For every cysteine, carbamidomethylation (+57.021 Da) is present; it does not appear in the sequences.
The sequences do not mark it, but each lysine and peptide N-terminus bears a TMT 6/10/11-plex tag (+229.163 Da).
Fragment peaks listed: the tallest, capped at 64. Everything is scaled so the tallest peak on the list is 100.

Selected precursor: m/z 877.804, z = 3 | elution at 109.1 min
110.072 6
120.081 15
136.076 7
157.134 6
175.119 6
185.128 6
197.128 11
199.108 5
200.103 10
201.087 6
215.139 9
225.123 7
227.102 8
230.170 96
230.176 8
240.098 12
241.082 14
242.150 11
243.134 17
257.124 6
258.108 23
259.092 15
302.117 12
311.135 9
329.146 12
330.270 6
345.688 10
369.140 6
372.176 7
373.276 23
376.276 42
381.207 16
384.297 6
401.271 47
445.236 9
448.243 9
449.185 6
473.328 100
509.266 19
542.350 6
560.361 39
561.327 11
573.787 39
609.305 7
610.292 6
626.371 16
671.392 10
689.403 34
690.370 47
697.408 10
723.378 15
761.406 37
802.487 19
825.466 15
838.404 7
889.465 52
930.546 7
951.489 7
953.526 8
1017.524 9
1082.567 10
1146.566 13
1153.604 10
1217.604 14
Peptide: AM[Oxidation]LEAQQEALEELQLESPK
P(correct): 99%
PTMs: oxidation on M2
Bond coverage: 14 of 18
Source protein: Large ribosomal subunit protein mL40 (MRPL40, Q9NQ50)
Precursor neutral mass: 2630.390 Da
Stretches of unproven order: A1-M2, L10-L13
Fragment assignments: y1 (376.276), y2 (473.328), y3 (560.361), y4 (689.403), y5 (802.487), y6 (930.546), b2 (448.243), b3 (561.327), b4 (690.370), b5 (761.406), b6 (889.465), b7 (1017.524), b8 (1146.566), b9 (1217.604), y3-H2O (542.350), y4-H2O (671.392), b4-CH4SO (626.371), b5-CH4SO (697.408), b6-CH4SO (825.466), b7-CH4SO (953.526), b8-CH4SO (1082.567), b9-CH4SO (1153.604), int AL-CO (157.134), int AL (185.128), int AQ (200.103), int EA (201.087), int LE-CO (215.139), int LE-H2O (225.123), int QE-H2O (240.098), int EE-H2O (241.082), int LQ (242.150), int LE (243.134), int QQ (257.124), int QE (258.108), int EE (259.092), int EAQ-H2O (311.135), int EAQ (329.146), int LEE (372.176), whole tag (230.170)

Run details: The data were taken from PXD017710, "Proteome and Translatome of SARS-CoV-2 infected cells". The sample analysed here came from Homo sapiens. Proteolysis was carried out with trypsin. Recorded with HCD fragmentation (instrument: Q Exactive HF).